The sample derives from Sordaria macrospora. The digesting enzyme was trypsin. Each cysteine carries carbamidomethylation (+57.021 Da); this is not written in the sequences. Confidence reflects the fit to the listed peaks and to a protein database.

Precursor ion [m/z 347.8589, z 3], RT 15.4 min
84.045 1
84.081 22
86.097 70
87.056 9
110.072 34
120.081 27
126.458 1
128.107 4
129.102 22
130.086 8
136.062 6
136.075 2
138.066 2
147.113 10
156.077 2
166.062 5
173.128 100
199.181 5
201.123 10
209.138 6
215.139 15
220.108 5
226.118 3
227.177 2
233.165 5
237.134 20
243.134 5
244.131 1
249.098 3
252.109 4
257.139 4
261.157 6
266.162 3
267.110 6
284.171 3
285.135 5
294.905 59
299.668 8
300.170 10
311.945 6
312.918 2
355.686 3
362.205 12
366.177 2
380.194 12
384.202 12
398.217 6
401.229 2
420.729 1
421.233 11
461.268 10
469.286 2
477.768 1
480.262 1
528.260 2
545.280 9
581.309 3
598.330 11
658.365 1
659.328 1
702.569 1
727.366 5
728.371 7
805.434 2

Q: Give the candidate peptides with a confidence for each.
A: VHFIFNHK, probability 99%

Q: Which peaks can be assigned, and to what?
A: {"84.081": "Imm-K-NH3", "86.097": "Imm-L/I", "87.056": "Imm-N", "110.072": "Imm-H", "120.081": "Imm-F", "129.102": "y1-H2O", "130.086": "y1-NH3", "147.113": "y1", "209.138": "a2", "237.134": "b2", "266.162": "y2-H2O", "284.171": "y2", "384.202": "b3", "398.217": "y3", "528.260": "y4-NH3", "545.280": "y4", "658.365": "y5", "805.434": "y6"}

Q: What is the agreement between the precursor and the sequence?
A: Using the theoretical m/z of 347.8591, one obtains an error of -0.7 ppm.

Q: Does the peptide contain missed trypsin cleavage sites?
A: Missed cleavages: none.